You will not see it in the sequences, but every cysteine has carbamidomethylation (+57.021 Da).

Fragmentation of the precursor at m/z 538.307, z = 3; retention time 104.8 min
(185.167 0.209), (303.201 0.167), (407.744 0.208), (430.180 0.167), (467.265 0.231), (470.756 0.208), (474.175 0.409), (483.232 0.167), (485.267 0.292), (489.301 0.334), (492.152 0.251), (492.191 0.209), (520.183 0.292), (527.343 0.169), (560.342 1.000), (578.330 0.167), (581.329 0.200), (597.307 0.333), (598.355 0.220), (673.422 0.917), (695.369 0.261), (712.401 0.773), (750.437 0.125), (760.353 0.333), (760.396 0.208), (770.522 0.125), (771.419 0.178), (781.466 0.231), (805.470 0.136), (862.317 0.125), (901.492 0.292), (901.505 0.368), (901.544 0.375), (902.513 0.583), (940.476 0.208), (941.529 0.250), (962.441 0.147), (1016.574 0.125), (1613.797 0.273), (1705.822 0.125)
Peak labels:
- 303.201: y3 +VGK
- 489.301: y5 +VS
- 560.342: y6 +A
- 673.422: y7 +I
- 901.505: y9 +PM
- 485.267: b5
- 598.355: b6 +I
- 712.401: b7 +N
- 940.476: b9 +PM
- 467.265: b5-H2O
- 581.329: b6-NH3
- 695.369: b7-NH3
- 185.167: a2
Peptide: LVGTNINPMIAVSVGK (90%)
Molecular formula: C71H125N19O21S | Theoretical neutral mass: 1611.9018 Da | Backbone bonds with an ion: 7 of 15 | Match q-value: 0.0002 | Measured neutral mass: 1611.899 Da

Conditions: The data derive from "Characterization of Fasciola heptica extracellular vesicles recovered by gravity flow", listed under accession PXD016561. Taxon: Fasciola hepatica. Sample conditions: material: extracellular vesicles from excretory-secretory products; time: adult stage, 5 h culture; extract: gravity flow dialysis isolation. Digested with trypsin.